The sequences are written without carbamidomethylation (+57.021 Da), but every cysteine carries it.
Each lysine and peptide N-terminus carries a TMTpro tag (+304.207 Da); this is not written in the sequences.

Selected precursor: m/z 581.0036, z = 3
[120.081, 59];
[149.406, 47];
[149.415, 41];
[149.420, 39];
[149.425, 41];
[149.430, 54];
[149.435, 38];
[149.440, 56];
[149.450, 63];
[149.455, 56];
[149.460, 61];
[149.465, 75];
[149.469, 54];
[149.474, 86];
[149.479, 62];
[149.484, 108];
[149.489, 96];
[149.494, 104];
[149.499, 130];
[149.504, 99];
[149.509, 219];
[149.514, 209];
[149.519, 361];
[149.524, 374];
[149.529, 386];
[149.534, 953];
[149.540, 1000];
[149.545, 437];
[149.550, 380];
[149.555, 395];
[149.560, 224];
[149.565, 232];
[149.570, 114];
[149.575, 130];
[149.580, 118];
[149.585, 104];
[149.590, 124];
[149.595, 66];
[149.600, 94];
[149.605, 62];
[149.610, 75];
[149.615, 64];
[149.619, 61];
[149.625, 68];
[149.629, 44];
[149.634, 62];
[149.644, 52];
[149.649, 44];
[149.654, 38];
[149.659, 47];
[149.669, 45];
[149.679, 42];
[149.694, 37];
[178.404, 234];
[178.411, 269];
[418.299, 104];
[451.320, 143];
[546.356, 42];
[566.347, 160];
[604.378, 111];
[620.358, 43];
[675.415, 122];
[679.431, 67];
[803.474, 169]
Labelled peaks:
* 451.32 = y1 +K
* 566.35 = y2 +D
* 679.43 = y3 +I
* 418.30 = b1 +L
* 604.38 = b2 +W
* 675.42 = b3 +A
* 803.47 = b4 +Q
Putative peptide: LWAQMQIDK
Certainty: highly likely
PTMs: only the fixed ones
Protein's organism: Homo sapiens
Order not fixed by the main ion series: M5-Q6

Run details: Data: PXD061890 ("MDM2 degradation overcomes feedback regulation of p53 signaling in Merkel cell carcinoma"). Species: Homo sapiens. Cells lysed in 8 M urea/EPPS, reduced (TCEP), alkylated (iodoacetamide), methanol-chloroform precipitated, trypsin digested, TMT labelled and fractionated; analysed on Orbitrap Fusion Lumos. The digest was prepared with trypsin. The mass spectrometer used was Orbitrap Fusion Lumos, with HCD as the fragmentation method.